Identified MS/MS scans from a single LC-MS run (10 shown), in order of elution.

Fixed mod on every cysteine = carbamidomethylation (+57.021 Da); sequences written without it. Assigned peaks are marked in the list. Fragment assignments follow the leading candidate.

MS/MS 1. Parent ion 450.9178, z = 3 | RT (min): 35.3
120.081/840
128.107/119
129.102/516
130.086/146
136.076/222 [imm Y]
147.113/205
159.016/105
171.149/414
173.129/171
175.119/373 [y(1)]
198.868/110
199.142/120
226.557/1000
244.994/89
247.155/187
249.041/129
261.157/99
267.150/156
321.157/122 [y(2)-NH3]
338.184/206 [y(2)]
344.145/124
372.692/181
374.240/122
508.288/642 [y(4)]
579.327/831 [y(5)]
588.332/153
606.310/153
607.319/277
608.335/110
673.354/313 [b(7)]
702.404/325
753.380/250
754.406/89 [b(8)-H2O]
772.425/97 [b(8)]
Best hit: KTLASDGVAGLYR - strong, 90%
Modifications: none
Theoretical neutral mass: 1349.7303 Da

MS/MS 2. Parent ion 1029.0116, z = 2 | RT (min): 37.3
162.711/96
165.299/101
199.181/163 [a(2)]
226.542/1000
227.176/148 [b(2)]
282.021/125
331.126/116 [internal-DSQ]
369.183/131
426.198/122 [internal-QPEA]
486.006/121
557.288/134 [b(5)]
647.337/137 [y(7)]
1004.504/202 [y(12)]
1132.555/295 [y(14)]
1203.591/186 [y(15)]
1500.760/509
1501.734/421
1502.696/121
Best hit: LIDSQPEAAGAASGAAGTDGAVK - strong, 90%
Modifications: none
Theoretical neutral mass: 2056.0073 Da

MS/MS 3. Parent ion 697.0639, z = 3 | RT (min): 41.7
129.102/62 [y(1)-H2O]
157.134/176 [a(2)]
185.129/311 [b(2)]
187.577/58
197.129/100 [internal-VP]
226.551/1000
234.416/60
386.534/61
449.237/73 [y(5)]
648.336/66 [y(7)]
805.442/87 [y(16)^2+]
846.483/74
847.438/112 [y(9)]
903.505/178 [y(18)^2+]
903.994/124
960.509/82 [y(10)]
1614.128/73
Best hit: AIVPVIKGHDVIAQAQSGTGK - strong, 90%
Modifications: none
Theoretical neutral mass: 2088.1691 Da

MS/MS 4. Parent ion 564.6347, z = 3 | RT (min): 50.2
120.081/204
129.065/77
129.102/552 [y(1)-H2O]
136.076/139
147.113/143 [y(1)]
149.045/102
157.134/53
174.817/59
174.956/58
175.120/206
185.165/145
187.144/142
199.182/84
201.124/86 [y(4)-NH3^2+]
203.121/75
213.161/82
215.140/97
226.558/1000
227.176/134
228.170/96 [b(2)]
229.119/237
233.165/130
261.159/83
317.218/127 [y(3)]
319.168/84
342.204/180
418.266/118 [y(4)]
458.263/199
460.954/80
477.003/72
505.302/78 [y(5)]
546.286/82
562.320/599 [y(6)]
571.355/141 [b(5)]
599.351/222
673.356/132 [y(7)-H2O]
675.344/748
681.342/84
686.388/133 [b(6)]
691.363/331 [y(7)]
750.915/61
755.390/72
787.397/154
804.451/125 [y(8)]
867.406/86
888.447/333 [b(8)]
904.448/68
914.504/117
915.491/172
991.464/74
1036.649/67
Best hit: KVMVIDSDLEGSTGLK - very strong, 99%
Modifications: none
Theoretical neutral mass: 1690.8811 Da

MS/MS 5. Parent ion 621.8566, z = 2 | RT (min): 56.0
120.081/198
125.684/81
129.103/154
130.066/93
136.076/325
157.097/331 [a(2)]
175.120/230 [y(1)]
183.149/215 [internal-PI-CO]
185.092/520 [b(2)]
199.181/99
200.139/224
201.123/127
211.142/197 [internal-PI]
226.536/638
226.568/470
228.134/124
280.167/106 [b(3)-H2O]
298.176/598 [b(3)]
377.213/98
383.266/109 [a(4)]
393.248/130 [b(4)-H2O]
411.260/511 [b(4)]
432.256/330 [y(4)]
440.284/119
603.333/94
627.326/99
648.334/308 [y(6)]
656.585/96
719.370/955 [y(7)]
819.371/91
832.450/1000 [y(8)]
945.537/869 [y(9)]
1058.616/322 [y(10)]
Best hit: SPILIATDVASR - very strong, 99%
Modifications: none
Theoretical neutral mass: 1241.6980 Da

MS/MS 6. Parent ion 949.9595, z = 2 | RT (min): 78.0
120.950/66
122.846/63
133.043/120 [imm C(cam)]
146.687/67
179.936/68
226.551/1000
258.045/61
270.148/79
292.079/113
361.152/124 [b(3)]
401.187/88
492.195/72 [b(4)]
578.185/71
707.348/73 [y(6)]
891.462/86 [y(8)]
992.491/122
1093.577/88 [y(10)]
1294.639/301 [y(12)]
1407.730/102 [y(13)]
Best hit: SLCMLSNTTAISTAWSR - strong, 90%
Modifications: only the fixed ones
Theoretical neutral mass: 1897.9026 Da

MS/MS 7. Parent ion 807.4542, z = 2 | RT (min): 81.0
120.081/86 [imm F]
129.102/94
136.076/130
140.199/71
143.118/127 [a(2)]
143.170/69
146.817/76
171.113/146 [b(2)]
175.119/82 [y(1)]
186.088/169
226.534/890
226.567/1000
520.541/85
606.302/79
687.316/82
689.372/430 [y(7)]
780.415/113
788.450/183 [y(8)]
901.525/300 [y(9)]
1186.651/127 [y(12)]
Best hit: AVVSADGILVPGGFGVR - strong, 90%
Modifications: none
Theoretical neutral mass: 1612.8937 Da

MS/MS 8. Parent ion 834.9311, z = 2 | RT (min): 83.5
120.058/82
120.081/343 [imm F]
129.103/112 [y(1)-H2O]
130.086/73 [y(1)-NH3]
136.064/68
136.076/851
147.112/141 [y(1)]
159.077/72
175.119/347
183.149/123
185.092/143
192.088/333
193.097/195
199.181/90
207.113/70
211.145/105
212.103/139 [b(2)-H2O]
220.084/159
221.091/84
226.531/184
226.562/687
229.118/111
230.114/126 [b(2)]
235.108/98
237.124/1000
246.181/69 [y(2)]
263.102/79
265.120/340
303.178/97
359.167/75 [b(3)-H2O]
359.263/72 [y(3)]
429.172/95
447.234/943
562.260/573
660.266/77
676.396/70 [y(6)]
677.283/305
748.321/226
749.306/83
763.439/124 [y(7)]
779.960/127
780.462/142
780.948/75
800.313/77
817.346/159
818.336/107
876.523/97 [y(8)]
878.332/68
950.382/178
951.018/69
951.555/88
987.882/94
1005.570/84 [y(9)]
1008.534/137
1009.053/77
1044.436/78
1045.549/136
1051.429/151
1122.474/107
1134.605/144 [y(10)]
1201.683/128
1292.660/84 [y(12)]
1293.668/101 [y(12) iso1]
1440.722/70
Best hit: QTFSAEELSSMVLVK - strong, 90%
Modifications: none
Theoretical neutral mass: 1667.8440 Da

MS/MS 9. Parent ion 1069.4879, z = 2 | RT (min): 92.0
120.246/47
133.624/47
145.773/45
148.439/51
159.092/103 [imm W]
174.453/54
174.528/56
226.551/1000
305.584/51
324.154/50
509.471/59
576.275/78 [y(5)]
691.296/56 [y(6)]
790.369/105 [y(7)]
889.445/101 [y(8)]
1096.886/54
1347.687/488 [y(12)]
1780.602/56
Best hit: SDGWDTEPFTLVVDNETGR - strong, 90%
Modifications: none
Theoretical neutral mass: 2136.9600 Da

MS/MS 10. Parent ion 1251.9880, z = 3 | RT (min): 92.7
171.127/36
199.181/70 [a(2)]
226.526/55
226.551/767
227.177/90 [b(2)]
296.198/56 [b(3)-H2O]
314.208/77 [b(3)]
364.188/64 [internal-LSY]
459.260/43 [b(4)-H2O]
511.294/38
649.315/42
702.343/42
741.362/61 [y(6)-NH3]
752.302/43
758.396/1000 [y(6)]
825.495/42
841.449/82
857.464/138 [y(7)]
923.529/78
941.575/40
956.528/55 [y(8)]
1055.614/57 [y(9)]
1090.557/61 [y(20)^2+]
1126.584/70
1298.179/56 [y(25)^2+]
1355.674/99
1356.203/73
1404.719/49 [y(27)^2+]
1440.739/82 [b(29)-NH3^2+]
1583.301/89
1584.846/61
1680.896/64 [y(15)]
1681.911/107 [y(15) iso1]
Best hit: LLSYLGDLAVNGSSIAGQQGEPGLKDDVVVPPFQNR - strong, 90%
Modifications: none
Theoretical neutral mass: 3752.9374 Da

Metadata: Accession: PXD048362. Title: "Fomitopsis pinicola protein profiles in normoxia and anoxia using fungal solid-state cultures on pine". The origin of the sample is Fomitopsis pinicola. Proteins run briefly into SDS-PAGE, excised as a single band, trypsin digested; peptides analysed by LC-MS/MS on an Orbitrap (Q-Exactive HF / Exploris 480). Digest: trypsin. What were the spectra measured on? Orbitrap Exploris 480.